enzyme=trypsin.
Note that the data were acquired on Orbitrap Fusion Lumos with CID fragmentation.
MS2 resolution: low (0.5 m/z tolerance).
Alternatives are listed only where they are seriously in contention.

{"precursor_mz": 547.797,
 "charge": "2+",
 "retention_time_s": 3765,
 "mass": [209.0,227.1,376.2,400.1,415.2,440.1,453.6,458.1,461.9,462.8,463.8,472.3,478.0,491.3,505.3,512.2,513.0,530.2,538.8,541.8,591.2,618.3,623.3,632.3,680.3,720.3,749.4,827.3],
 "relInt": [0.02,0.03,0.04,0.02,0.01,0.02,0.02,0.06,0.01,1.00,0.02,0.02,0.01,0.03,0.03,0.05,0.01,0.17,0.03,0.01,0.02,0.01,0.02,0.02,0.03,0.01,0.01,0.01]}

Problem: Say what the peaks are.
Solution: y1 376.2, b4 415.2, y6^2 462.8, b5 472.3, parent-H2O^2 538.8, y3 623.3, b6 632.3, y4 680.3

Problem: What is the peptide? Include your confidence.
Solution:
#1 GLPFGC[+57.0215]SK[+229.1629], probability 0.99

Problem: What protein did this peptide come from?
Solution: Heterogeneous nuclear ribonucleoprotein H (HNRNPH1, P31943), residues 117 to 124 (shared; other genes: 2).

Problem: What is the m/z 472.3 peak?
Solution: mz=472.3; ion=b5; description=the first 5 residues (GLPFG), charge 1+

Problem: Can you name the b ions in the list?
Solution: b4, b5 and b6.

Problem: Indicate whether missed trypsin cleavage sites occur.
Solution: It has none.